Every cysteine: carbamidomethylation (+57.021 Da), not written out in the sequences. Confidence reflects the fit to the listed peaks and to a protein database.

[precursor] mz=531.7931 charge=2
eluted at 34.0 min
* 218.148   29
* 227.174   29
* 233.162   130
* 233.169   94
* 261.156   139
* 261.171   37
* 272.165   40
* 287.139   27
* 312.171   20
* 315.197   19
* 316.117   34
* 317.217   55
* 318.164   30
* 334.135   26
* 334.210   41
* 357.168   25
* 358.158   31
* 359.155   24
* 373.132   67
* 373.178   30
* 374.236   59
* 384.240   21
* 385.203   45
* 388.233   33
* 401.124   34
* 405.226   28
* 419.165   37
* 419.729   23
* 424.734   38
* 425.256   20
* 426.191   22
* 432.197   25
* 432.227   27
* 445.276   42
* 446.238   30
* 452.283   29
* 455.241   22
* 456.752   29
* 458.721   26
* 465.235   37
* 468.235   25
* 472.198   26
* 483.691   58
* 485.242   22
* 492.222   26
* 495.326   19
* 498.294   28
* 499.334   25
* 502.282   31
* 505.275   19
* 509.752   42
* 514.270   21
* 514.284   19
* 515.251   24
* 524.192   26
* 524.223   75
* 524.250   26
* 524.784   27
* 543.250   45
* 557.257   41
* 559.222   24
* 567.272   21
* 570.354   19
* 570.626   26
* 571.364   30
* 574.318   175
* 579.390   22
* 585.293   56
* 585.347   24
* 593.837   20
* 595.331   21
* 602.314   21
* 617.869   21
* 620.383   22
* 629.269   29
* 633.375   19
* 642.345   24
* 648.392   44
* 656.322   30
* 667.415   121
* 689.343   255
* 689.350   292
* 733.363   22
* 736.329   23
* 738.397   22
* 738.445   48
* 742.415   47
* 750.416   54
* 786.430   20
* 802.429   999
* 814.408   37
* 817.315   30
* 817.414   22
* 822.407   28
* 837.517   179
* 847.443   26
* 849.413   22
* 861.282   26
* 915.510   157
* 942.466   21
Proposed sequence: FLLDQ[+0.9840]AGVAK
Confidence: 0.99
Competing matches: none
Mods: deamidation on Q5
Monoisotopic mass: 1061.5757 Da
Mass error: -3.8 ppm
Intensity explained: 47%
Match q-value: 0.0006
Source protein: Alanine--tRNA ligase (alaS, Q9A5C1)
Precursor neutral mass: 1061.572 Da
What each peak is:
| m/z | ion |
|---|---|
| 218.148 | y2 |
| 227.174 | int. LL |
| 233.162 | a2 |
| 261.156 | b2 |
| 317.217 | y3 |
| 358.158 | int. LDQ[+0.9840] |
| 373.132 | int. DQ[+0.9840]AG |
| 374.236 | b3 |
| 445.276 | y5 |
| 574.318 | y6 |
| 689.343 | y7 |
| 689.350 | b6 |
| 802.429 | y8 |
| 915.510 | y9 |

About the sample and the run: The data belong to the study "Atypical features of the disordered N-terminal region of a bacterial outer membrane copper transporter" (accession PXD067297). Material from Caulobacter vibrioides NA1000 was analysed. The sample: strain: NA1000; medium: PYE. The peptides result from digestion with trypsin. Instrument | timsTOF Pro.